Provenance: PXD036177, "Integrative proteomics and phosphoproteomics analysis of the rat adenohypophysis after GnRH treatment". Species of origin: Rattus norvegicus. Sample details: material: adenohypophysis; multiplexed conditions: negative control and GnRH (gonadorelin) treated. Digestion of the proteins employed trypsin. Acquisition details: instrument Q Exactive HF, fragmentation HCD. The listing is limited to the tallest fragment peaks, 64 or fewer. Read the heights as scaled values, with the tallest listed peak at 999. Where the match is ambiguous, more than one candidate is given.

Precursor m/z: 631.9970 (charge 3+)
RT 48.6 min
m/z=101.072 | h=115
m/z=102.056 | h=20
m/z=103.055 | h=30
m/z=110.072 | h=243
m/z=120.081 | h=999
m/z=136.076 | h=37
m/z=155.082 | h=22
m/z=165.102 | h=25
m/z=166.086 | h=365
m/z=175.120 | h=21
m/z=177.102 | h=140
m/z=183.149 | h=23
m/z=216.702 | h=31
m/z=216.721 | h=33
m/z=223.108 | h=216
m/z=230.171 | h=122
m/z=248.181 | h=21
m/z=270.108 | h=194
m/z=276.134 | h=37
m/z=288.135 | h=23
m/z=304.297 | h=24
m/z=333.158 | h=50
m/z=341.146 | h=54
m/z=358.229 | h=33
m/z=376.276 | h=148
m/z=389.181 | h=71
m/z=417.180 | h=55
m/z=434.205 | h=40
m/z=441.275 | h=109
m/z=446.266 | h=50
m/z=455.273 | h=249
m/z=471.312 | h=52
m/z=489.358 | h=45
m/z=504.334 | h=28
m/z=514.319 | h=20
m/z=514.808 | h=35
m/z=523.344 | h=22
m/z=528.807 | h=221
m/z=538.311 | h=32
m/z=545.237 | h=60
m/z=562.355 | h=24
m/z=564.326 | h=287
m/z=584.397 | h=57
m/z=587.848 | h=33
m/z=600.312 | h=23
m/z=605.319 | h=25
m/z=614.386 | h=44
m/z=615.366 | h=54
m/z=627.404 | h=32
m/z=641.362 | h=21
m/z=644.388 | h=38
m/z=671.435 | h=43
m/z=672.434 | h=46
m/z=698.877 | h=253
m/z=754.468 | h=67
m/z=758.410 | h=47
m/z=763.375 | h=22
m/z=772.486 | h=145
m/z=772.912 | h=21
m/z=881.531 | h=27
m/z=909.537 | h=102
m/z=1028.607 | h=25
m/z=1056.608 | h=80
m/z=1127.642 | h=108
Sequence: (tmt)-QLISTHFAPGDFQGF
Probability correct: 99%
Theoretical neutral mass: 1892.9624 Da
Explained intensity: 73%
Backbone bonds with an ion: 11 of 14
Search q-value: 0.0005
Observed mass: 1892.969 Da
Peptide ends: one end was not made by the enzyme
Order taken from the database: T5-H6, P9-G10, F12-Q13
Peak labels:
101.072	immonium Q
110.072	immonium H
120.081	immonium F
155.082	internal-PG
166.086	y1
223.108	y2
230.171	intact tag
270.108	internal-PGD
276.134	internal-FQ
333.158	y3-H2O
341.146	internal-APGD
358.229	b1
417.180	internal-PGDF
446.266	b6-H2O++
455.273	b6++
471.312	b2
528.807	b7++
545.237	internal-PGDFQ
564.326	b8++
584.397	b3
641.362	b10++
671.435	b4
698.877	b11++
754.468	b5-H2O
909.537	b6
1028.607	a7
1056.608	b7
1127.642	b8